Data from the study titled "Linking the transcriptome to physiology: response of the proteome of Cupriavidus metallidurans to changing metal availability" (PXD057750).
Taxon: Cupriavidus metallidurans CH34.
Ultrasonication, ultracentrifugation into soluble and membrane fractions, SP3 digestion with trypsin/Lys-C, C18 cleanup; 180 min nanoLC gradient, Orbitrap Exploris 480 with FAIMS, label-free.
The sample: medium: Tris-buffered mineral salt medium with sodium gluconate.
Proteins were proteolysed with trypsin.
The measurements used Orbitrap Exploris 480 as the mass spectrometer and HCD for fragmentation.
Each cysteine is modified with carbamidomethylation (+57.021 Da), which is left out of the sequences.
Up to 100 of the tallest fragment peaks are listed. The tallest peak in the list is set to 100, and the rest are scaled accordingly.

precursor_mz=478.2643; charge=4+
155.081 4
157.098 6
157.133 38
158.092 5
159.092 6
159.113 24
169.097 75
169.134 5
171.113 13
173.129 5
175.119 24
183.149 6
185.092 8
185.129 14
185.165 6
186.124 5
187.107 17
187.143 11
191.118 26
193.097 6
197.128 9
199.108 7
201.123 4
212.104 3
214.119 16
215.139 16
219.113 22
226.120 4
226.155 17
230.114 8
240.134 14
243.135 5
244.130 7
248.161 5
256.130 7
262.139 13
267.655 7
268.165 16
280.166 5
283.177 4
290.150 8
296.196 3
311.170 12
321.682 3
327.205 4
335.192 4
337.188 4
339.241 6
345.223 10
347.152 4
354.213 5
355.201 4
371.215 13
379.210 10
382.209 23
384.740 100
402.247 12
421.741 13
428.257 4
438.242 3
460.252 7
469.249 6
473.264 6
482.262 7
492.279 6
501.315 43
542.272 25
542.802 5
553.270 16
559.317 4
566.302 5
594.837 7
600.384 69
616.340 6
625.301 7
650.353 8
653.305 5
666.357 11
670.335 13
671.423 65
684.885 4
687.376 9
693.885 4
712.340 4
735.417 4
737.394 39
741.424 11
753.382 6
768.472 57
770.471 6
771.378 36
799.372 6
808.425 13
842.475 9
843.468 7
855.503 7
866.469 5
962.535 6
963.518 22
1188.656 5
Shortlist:
#1 AAPAAAAPTPKPLKDTFN(deam)K	0.85
PTMs: deamidation on N18
Molecular formula: C87H140N22O26
Mass error: -1.5 ppm
Explained intensity: 10%
Backbone bonds with an ion: 9 of 18
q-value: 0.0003
Protein match: Histone-like DNA-binding protein (Rmet_4742, Q1LE22)
Position in protein: 117-135
Taxon: Cupriavidus metallidurans
Neutral mass: 1909.028 Da
Residues the ladder does not order: A1-P3, P8-T9, P10-K11, K14-F17, N18-K19
Interpreted peaks: 262.139: y2; 753.382: y6; 866.469: y7; 963.518: y8; 482.262: y8 2+; 1188.656: y10; 594.837: y10 2+; 693.885: y12 2+; 240.134: b3; 311.170: b4; 382.209: b5; 244.130: y2-H2O; 684.885: y12-H2O 2+; 283.177: a4; 354.213: a5